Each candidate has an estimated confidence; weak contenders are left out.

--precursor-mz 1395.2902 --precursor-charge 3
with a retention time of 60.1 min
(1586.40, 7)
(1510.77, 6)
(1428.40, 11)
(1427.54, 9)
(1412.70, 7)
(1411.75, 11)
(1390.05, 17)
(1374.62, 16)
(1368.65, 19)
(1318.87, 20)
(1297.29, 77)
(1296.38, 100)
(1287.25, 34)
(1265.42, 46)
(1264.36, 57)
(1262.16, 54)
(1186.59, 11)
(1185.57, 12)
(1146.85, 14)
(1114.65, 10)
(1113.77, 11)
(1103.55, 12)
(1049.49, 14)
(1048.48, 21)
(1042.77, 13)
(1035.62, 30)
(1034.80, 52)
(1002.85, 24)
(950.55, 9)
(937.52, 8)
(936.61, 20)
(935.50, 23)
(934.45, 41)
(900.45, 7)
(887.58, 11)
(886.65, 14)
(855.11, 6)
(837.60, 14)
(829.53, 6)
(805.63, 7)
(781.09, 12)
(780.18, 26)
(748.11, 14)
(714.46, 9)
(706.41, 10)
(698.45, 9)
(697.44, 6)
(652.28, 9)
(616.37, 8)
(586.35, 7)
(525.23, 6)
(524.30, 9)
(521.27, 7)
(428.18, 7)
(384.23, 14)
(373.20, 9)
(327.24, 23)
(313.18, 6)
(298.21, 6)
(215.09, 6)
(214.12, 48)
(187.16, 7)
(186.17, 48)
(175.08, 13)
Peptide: NVLGW[Oxidation]QDANSTEFDPTTSHPVVVDM[Oxidation]PEHNPGQMGGTMR
Conf.: probable
Lower-ranked matches: none in contention
Modifications: oxidation on W5 and oxidation on M25 | Bond coverage: 18 of 37 | Protein match: CTP synthase 1 (CTPS1, P17812) | Organism: Homo sapiens | Measured neutral mass: 4182.849 Da | Residues the ladder does not order: N1-V2, N9-D14, P15-T17, S18-H19, P20-V23, D24-M25, P26-E27, P30-Q32, G34-M37
Annotation: {"175.08": "y1", "186.17": "a2", "214.12": "b2", "327.24": "b3", "384.23": "b4", "521.27": "y5", "586.35": "b5", "652.28": "y6", "697.44": "b6-NH3", "706.41": "y13 2+", "714.46": "b6", "780.18": "y14 2+ or y7", "829.53": "b7", "837.60": "y15 2+", "900.45": "b8", "934.45": "y9", "935.50": "y9 M+1", "1034.80": "y19 2+", "1048.48": "y10", "1049.49": "y10 M+1", "1146.85": "y21 2+", "1185.57": "y11", "1186.59": "y11 M+1", "1296.38": "y24 2+", "1411.75": "y13", "1412.70": "y13 M+1"}

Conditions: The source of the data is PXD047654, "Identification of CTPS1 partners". Taxon: Homo sapiens. Recorded for this sample: strain: HEK293T; material: cells; extract: GFP-Trap immunoprecipitate, on-bead tryptic digest. Proteins were proteolysed with trypsin. The peptide ions were fragmented by HCD; the mass spectrometer was Orbitrap Fusion. Fragment masses are of low resolution, good to about 0.5 m/z.